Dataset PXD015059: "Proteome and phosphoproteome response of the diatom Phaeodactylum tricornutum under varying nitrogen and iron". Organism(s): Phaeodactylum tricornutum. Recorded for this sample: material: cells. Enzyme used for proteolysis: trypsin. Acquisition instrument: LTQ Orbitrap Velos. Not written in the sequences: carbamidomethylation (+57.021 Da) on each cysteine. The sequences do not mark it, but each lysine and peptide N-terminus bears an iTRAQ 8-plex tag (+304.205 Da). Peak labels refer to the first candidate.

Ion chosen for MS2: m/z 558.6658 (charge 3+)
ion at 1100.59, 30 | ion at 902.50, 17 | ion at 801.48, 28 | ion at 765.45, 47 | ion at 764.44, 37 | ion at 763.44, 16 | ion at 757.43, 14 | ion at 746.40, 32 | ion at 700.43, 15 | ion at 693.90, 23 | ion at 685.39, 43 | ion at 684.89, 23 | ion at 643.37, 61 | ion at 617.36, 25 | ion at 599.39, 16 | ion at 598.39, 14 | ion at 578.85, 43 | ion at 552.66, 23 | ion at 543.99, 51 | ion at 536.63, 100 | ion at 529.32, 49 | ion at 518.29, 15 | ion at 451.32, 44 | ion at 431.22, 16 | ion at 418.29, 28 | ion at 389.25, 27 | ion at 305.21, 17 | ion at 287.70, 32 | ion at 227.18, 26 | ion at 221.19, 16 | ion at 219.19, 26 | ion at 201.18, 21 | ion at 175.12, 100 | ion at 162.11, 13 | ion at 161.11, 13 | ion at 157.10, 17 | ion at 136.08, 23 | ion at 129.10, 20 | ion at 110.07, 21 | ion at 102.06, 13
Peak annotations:
m/z 102.06: imm(E)
m/z 129.10: internal GV-CO
m/z 157.10: internal GV
m/z 175.12: y1+
m/z 287.70: b2++
m/z 389.25: y3+
m/z 418.29: b1+
m/z 518.29: y4+
m/z 529.32: b7++
m/z 552.66: p-H2O+++
m/z 578.85: b8++
m/z 617.36: y5+
m/z 643.37: b9++
m/z 684.89: b10-H2O++
m/z 685.39: b10-NH3++
m/z 693.90: b10++
m/z 746.40: y6+
m/z 902.50: y8+
m/z 1100.59: y10+
Peptide call: IRPTGVEVETLR
Confidence: 99%
Modified residues: only the fixed ones | Chemical formula: C66[13C]7H128N21[15N]O22 | Share of listed intensity explained: 52% | Bond coverage: 9 of 11